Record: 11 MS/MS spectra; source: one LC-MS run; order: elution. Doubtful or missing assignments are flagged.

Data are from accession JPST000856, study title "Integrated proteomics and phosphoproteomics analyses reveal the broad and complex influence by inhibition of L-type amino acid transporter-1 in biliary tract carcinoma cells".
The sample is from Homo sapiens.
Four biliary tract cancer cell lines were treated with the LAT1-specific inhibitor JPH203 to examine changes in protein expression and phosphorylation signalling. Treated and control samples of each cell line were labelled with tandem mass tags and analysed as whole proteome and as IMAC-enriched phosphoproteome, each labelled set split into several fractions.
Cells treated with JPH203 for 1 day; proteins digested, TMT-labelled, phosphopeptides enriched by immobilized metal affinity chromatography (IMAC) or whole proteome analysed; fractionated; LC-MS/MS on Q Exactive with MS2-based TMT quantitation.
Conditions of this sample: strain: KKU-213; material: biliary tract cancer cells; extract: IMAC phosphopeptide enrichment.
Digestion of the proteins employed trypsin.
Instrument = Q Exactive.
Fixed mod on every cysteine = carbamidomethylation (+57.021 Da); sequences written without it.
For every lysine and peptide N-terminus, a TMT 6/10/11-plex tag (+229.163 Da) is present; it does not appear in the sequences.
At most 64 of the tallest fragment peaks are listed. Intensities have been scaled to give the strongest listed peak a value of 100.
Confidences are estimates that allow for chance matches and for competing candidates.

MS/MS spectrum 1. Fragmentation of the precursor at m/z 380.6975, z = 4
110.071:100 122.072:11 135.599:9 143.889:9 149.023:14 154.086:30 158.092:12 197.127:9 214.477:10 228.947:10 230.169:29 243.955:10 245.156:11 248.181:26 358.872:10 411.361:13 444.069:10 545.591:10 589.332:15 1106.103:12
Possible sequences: unassigned

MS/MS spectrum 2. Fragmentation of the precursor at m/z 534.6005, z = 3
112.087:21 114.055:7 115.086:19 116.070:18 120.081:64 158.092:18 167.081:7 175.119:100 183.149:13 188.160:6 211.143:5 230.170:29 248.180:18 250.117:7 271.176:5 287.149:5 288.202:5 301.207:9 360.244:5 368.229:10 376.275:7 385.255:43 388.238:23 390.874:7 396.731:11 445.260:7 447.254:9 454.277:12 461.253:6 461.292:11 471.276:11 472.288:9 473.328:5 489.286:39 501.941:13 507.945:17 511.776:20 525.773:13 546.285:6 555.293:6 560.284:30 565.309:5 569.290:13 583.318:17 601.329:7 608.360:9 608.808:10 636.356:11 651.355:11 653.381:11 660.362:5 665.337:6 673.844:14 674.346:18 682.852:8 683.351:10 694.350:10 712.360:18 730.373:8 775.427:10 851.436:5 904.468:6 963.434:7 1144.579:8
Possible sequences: none found

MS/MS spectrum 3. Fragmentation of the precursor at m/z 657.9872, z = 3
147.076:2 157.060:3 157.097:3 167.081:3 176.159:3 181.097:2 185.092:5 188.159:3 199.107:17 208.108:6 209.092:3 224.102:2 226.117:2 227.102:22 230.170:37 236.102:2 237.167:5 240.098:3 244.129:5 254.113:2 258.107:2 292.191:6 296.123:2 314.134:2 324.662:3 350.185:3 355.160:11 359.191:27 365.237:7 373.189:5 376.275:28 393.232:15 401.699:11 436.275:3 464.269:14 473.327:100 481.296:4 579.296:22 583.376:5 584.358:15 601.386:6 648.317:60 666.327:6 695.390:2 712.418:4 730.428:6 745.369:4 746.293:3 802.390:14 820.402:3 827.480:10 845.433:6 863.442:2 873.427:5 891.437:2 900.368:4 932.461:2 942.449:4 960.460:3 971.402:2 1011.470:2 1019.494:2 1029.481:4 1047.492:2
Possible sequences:
1. YADS(ph)PGASSPEQPK - 99%
Explained intensity: 78%
Bonds covered: 11 of 13
Organism: Homo sapiens
Explained peaks: y(1) = 376.275 | y(2) = 473.327 | y(2)++ = 237.167 | y(3) = 601.386 | y(4) = 730.428 | y(5) = 827.480 | b(1) = 393.232 | b(2) = 464.269 | b(3) = 579.296 | b(4) = 746.293 | b(6) = 900.368 | b(7) = 971.402 | y(3)-H2O = 583.376 | y(3)-NH3 = 584.358 | y(4)-H2O = 712.418 | b(4)-H3PO4 = 648.317 | b(5)-H3PO4 = 745.369 | b(6)-H3PO4 = 802.390 | b(7)-H3PO4 = 873.427 | b(8)-H3PO4 = 960.460 | b(9)-H3PO4 = 1047.492 | a(1) = 365.237 | a(2) = 436.275 | int(SP-CO) = 157.097 | int(SP-H2O) = 167.081 | int(SP) = 185.092 | int(PE-CO) = 199.107 | int(PE-H2O) = 209.092 | int(QP) = 226.117 | int(PE) = 227.102 | int(EQ-H2O) = 240.098 | int(EQ) = 258.107 | int(SPE-H2O) = 296.123 | int(SPE) = 314.134 | int(PEQ) = 355.160 | tag ion = 230.170

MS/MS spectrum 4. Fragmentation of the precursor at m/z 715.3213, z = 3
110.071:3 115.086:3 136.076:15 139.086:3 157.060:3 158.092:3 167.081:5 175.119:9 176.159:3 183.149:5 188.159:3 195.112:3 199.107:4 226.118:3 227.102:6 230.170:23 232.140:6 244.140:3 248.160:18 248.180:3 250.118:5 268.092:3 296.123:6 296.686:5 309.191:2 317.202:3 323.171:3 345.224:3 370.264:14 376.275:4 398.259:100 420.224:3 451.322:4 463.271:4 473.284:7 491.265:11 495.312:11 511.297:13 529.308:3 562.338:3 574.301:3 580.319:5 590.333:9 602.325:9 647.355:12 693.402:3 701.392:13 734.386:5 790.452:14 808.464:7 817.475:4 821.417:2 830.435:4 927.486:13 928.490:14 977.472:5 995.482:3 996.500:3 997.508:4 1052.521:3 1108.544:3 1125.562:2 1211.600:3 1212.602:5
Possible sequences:
1. SSSVGSSSSY(ph)PIS(ph)PAVSR - 40%
2. SSSVGSSSSY(ph)PISPAVS(ph)R - 35%
3. SSSVGSSSSYPIS(ph)PAVS(ph)R - 5%
4. SSSVGSSSS(ph)YPIS(ph)PAVSR - 5%
Organism: Homo sapiens
Explained peaks (top candidate): y(1) = 175.119 | y(5) = 529.308 | b(1) = 317.202 | b(3) = 491.265 | b(4) = 590.333 | b(5) = 647.355 | b(6) = 734.386 | b(7) = 821.417 | b(9) = 995.482 | y(1)-NH3 = 158.092 | y(2)-H2O = 244.140 | y(5)-H2O = 511.297 | y(8)-H3PO4 = 808.464 | b(9)-H2O = 977.472 | a(3) = 463.271 | a(4) = 562.338 | imm Y = 136.076 | tag ion = 230.170

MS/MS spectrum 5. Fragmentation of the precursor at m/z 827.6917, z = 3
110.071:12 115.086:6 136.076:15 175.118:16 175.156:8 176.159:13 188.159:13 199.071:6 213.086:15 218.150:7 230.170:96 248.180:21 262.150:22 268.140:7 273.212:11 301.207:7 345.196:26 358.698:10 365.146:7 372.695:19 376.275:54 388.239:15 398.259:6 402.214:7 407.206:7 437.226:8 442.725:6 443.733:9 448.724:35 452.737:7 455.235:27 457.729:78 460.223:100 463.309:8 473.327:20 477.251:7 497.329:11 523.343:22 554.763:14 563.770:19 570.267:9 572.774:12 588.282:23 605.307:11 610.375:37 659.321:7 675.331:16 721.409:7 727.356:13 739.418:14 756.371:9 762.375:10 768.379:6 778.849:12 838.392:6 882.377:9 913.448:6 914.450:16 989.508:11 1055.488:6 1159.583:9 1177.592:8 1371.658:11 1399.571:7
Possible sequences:
1. DDQRS(ph)TPDS(ph)TYSESFK - 25%
2. DDQRST(ph)PDS(ph)TYSESFK - 25%
3. DDQRST(ph)PDST(ph)YSESFK - 20%
4. DDQRS(ph)TPDST(ph)YSESFK - 20%
Organism: Homo sapiens
Explained peaks (top candidate): y(1) = 376.275 | y(2) = 523.343 | y(3) = 610.375 | y(4) = 739.418 | y(6) = 989.508 | b(1) = 345.196 | b(2) = 460.223 | b(3) = 588.282 | b(4)++ = 372.695 | y(4)-H2O = 721.409 | y(8)-H3PO4 = 1159.583 | y(10)-H3PO4 = 1371.658 | b(3)-H2O = 570.267 | b(4)-NH3 = 727.356 | b(5)-H3PO4++ = 407.206 | b(6)-H3PO4 = 914.450 | b(6)-H3PO4++ = 457.729 | b(8)-H3PO4++ = 563.770 | int(PD) = 213.086 | imm Y = 136.076 | tag ion = 230.170

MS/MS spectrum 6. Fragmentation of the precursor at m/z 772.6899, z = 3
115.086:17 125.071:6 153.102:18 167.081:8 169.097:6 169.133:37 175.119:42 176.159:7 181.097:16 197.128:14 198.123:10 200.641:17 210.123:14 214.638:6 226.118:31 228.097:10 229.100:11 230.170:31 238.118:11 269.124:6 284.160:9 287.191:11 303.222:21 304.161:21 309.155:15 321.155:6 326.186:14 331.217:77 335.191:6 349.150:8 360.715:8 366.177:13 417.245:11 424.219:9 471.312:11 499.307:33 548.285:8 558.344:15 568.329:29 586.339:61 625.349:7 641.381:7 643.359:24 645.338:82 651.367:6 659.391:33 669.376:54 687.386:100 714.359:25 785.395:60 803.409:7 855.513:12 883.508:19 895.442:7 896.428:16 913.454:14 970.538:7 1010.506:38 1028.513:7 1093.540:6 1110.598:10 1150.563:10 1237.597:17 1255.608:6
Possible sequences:
1. TPASTPVSGT(ph)PQAS(ph)PMIER - 95%
Explained intensity: 73%
Bonds covered: 11 of 18
Organism: Homo sapiens
Explained peaks: y(1) = 175.119 | y(2) = 304.161 | y(3) = 417.245 | y(4) = 548.285 | y(5) = 645.338 | b(1) = 331.217 | b(3) = 499.307 | b(4) = 586.339 | b(5) = 687.386 | b(7) = 883.508 | b(8) = 970.538 | y(6)-H3PO4 = 714.359 | y(7)-H3PO4 = 785.395 | y(8)-H3PO4 = 913.454 | y(9)-H3PO4 = 1010.506 | b(4)-H2O = 568.329 | b(5)-H2O = 669.376 | b(10)-H3PO4 = 1110.598 | a(1) = 303.222 | a(3) = 471.312 | a(4) = 558.344 | a(5) = 659.391 | a(7) = 855.513 | int(PA) = 169.097 | int(PV-CO) = 169.133 | int(PV) = 197.128 | int(PQ-CO) = 198.123 | int(PQ) = 226.118 | int(PM) = 229.100 | int(PVS) = 284.160 | tag ion = 230.170

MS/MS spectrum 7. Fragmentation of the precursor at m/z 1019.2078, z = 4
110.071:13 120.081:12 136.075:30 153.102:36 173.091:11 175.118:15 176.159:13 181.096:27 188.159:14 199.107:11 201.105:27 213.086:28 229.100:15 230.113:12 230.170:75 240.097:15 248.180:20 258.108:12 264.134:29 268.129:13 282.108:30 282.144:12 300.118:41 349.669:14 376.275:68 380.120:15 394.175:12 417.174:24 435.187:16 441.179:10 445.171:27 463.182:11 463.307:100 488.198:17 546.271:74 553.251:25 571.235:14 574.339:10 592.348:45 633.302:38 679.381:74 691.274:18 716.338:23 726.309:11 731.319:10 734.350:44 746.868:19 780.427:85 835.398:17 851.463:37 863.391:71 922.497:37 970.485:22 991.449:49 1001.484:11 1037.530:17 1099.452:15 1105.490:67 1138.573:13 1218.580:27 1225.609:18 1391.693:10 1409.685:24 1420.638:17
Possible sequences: no peptide assigned

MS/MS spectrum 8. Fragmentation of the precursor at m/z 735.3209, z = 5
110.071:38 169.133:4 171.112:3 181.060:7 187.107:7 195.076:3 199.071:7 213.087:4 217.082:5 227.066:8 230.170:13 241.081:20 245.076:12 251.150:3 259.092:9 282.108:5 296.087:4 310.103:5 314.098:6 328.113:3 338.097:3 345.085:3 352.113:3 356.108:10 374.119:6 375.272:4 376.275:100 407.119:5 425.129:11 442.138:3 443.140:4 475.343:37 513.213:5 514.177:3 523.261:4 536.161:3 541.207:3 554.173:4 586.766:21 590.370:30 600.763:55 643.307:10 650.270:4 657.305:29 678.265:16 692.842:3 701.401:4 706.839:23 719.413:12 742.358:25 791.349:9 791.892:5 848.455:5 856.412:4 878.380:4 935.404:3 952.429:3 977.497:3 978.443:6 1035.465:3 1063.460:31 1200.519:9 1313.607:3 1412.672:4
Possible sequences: no reliable match

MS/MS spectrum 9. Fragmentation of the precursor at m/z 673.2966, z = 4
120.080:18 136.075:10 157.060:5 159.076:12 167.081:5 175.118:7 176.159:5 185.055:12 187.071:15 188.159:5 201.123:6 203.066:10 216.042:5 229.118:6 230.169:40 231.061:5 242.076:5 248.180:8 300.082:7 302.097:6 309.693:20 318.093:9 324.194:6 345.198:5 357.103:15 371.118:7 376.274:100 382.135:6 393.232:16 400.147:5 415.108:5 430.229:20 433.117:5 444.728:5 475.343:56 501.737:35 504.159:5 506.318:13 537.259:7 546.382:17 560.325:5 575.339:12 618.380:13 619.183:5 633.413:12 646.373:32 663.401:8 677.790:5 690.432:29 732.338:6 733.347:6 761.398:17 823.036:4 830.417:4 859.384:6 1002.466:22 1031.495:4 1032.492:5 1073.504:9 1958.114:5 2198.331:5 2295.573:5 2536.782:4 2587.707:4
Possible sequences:
1. YLS(ph)ADS(ph)GDADDSDADLGSAVK - 60%
2. YLS(ph)ADSGDADDS(ph)DADLGSAVK - 40%
Organism: Homo sapiens
Explained peaks (top candidate): y(1) = 376.274 | y(2) = 475.343 | y(3) = 546.382 | y(4) = 633.413 | y(5) = 690.432 | b(1) = 393.232 | b(2) = 506.318 | b(5) = 859.384 | b(3)-H3PO4 = 575.339 | b(4)-H3PO4 = 646.373 | b(5)-H3PO4 = 761.398 | int(SA) = 159.076 | int(DS-H2O) = 185.055 | int(AD) = 187.071 | int(DL-CO) = 201.123 | int(DS) = 203.066 | int(DL) = 229.118 | int(DD) = 231.061 | int(DDS-H2O) = 300.082 | int(DAD) = 302.097 | int(DDS) = 318.093 | int(DDSD) = 433.117 | imm Y = 136.075 | tag ion = 230.169

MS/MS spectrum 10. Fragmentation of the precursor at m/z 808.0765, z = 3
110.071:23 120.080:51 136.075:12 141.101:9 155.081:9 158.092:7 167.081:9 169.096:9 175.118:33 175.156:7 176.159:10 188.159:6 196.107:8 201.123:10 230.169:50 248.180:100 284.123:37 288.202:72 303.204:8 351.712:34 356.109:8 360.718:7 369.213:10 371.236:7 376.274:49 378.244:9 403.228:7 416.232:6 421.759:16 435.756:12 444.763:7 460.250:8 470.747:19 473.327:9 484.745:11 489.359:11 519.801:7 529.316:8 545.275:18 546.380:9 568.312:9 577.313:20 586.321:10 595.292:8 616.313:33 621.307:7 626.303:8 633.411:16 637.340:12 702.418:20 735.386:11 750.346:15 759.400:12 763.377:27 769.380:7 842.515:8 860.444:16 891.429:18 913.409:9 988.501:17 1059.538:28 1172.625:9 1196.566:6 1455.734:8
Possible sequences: not identified

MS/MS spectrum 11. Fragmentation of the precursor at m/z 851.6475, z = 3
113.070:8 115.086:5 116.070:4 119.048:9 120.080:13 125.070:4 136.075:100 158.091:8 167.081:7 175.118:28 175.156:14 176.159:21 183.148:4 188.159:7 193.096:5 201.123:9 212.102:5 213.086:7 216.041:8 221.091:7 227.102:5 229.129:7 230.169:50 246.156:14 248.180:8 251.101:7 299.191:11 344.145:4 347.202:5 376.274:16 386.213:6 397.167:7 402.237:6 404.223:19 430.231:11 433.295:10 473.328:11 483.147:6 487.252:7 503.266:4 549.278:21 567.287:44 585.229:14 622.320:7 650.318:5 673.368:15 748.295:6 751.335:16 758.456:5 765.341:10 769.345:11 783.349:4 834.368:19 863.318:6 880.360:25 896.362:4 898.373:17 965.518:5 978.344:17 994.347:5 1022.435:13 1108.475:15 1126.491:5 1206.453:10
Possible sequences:
1. S(ph)MGYDDLDY(ph)GMM(ox)SDYGTAR - 50%
2. S(ph)MGYDDLDYGM(ox)MS(ph)DYGTAR - 25%
3. S(ph)MGYDDLDY(ph)GM(ox)MSDYGTAR - 25%
Organism: Homo sapiens
Explained peaks (top candidate): y(1) = 175.118 | y(2) = 246.156 | y(3) = 347.202 | y(4) = 404.223 | y(5) = 567.287 | y(7) = 769.345 | b(1) = 397.167 | b(3) = 585.229 | b(4) = 748.295 | b(5) = 863.318 | b(6) = 978.344 | b(8) = 1206.453 | y(1)-NH3 = 158.091 | y(2)-NH3 = 229.129 | y(4)-H2O = 386.213 | y(5)-H2O = 549.278 | y(7)-H2O = 751.335 | y(8)-H2O = 898.373 | b(2)-H3PO4 = 430.231 | b(3)-H3PO4 = 487.252 | b(4)-H3PO4 = 650.318 | b(5)-H3PO4 = 765.341 | b(6)-H3PO4 = 880.360 | b(8)-H3PO4 = 1108.475 | int(GY-CO) = 193.096 | int(GY) = 221.091 | int(DDL) = 344.145 | imm Y = 136.075 | imm Y(ph) = 216.041 | tag ion = 230.169